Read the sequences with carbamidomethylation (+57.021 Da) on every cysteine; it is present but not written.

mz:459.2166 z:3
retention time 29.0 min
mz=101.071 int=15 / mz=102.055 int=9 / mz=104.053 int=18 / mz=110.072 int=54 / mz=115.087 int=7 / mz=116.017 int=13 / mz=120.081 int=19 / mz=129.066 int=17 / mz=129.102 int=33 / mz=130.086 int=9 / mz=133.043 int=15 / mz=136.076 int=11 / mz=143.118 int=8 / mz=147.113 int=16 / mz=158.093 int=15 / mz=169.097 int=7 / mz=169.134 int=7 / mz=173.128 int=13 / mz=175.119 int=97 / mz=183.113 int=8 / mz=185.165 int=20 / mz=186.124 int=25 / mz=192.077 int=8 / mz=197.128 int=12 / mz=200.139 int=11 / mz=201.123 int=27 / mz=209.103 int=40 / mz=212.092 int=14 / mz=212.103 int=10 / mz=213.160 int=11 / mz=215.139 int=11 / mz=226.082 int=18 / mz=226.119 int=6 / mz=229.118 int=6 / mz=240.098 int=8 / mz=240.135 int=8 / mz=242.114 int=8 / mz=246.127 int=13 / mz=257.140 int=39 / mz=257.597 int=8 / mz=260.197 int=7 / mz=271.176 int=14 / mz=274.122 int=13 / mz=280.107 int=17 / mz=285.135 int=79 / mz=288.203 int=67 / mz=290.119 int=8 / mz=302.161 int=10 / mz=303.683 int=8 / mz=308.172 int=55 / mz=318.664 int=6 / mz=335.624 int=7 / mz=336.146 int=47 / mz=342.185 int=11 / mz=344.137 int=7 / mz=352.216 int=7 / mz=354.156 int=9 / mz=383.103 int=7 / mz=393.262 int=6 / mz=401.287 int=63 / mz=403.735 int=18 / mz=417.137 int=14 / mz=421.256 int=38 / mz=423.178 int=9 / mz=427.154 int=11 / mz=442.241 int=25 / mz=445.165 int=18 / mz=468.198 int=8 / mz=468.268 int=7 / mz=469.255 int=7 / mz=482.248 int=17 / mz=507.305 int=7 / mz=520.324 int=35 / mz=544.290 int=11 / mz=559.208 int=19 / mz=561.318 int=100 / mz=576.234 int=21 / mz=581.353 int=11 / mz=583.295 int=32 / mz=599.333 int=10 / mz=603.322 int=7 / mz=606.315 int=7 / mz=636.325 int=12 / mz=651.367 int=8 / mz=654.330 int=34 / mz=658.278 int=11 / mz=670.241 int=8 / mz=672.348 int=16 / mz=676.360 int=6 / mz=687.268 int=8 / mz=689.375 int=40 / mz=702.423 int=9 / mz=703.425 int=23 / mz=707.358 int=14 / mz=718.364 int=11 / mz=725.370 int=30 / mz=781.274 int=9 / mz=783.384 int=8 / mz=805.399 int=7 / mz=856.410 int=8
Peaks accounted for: 101.071 [imm(Q)]; 110.072 [imm(H)]; 120.081 [imm(F)]; 133.043 [imm(C(cam))]; 158.093 [y1-NH3]; 175.119 [y1]; 257.140 [a2]; 271.176 [y2-NH3]; 280.107 [b4++]; 285.135 [b2]; 288.203 [y2]; 335.624 [b5-NH3++]; 344.137 [b5++]; 401.287 [y3]; 427.154 [b3-H2O]; 445.165 [b3]; 544.290 [y4-NH3]; 559.208 [b4]; 561.318 [y4]; 670.241 [b5-NH3]; 672.348 [y5-NH3]; 687.268 [b5]; 689.375 [y5]
Possible peptides:
* HFCNQQCLLR: 0.99
Mods: only the fixed ones
Chemical formula: C57H90N20O16S2
Calculated monoisotopic mass: 1374.6285 Da
Backbone bonds with an ion: 8 of 9
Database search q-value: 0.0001
From protein: Zinc finger MYM-type protein 3 (ZMYM3, Q14202)
Organism: Homo sapiens
Precursor neutral mass: 1374.628 Da

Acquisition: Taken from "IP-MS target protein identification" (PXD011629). The sample: material: SDS-PAGE gel band of immunoprecipitate; treatment: immunoprecipitation with monoclonal antibody; extract: antibody pull-down, in-gel digest. Enzyme used for proteolysis: trypsin. Precursor fragmentation: HCD.